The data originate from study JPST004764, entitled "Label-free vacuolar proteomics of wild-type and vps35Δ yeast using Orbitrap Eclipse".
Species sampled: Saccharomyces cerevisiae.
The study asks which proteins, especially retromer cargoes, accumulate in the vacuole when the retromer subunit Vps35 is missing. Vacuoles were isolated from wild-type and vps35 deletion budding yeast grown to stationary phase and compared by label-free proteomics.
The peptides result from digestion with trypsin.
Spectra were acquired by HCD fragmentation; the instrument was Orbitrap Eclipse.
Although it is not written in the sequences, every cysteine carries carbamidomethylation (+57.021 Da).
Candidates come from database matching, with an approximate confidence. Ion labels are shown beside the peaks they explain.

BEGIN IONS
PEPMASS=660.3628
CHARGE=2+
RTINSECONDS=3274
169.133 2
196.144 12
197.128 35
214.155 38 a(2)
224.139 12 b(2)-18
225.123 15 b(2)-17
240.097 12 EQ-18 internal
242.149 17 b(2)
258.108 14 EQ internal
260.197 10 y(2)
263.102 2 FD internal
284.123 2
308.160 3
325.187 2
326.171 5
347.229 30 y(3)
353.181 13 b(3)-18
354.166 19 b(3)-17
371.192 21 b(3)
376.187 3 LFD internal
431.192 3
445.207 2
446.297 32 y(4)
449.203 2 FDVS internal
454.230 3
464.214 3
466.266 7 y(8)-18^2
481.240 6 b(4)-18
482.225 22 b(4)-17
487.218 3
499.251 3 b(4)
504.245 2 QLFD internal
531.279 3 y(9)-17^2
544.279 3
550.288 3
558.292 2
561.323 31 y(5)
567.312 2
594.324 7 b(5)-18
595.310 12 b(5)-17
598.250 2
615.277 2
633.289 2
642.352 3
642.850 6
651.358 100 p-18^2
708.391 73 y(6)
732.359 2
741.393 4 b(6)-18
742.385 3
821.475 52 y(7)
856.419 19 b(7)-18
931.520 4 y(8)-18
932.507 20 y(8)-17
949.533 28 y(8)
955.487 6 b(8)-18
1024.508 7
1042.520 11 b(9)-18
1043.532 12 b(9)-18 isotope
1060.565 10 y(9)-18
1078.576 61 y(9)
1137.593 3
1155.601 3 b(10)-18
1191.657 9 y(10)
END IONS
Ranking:
1. QLEQLFDVSLK (99%)
Elemental formula: C60H98N14O19
Theoretical neutral mass: 1318.7133 Da
Precursor error: -1.7 ppm
Cleavages seen: 9 of 10
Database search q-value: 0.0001
From protein: V-type proton ATPase subunit H (VMA13, P41807)
Organism: Saccharomyces cerevisiae
Neutral mass: 1318.711 Da
Residues whose order the peaks leave open: L10-K11